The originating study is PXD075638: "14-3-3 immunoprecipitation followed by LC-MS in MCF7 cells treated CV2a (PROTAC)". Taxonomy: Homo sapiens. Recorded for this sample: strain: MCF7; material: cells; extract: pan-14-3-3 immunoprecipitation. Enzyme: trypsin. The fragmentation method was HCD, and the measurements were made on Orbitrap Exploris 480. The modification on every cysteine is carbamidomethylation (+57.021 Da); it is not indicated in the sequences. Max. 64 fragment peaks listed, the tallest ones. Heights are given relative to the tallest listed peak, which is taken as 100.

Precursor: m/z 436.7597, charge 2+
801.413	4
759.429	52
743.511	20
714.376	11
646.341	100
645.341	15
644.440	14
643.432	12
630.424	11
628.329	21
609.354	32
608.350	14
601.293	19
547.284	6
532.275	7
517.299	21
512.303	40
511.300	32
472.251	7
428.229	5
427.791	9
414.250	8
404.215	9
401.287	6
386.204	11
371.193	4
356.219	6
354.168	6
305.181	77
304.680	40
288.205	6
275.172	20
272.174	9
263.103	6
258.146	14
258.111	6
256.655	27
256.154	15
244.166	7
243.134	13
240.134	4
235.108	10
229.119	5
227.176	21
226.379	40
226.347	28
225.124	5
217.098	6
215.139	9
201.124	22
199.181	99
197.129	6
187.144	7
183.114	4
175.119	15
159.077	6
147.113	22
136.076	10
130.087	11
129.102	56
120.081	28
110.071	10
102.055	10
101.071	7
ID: IIELEQK
Confidence: 99%
Mods: none; Formula: C39H69N9O13; Theoretical neutral mass: 871.5015 Da; Precursor mass error: +3.9 ppm; Share of listed intensity explained: 41%; Bonds covered: 6 of 6; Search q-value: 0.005; Taxon: Homo sapiens
Fragment assignments: 646.341 (y5) | 199.181 (a2) | 129.102 (y1-H2O) | 759.429 (y6) | 147.113 (y1) | 227.176 (b2) | 628.329 (y5-H2O) | 517.299 (y4) | 275.172 (y2) | 258.146 (y2-NH3) | 386.204 (y3-H2O) | 130.087 (y1-NH3) | 102.055 (immonium E) | 404.215 (y3) | 101.071 (immonium Q) | 356.219 (b3) | 371.193 (internal-LEQ)